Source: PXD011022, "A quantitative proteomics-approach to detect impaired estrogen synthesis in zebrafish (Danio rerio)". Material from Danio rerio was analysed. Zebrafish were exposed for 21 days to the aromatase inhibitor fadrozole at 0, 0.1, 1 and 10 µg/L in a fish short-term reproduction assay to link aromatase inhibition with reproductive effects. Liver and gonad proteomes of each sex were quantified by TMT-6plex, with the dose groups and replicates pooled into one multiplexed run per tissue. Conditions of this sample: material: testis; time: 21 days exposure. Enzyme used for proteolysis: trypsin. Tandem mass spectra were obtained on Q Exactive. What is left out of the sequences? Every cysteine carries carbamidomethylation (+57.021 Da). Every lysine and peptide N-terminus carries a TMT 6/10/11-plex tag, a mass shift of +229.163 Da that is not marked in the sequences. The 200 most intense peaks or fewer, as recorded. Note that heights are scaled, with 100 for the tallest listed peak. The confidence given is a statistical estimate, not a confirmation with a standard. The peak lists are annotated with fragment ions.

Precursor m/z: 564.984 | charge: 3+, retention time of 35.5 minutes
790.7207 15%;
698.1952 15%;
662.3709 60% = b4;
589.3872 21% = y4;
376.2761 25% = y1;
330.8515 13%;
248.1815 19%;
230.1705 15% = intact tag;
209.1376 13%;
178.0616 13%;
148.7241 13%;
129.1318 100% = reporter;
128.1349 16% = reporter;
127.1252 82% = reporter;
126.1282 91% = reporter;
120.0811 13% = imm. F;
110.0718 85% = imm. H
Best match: FVGEFTGHGGVK
Confidence: 0.90
Alternative assignments: none
PTMs: only the fixed ones
Molecular formula: C73[13C]8H123N17[15N]2O20
Calculated monoisotopic mass: 1691.9401 Da
Cleavages seen: 3 of 11
Protein: NADH dehydrogenase [ubiquinone] 1 alpha subcomplex subunit 12 (ndufa12, Q498W6)
Residues: 11-22
Observed mass: 1691.930 Da
Order not fixed by the main ion series: F1-E4, F5-H8, G9-V11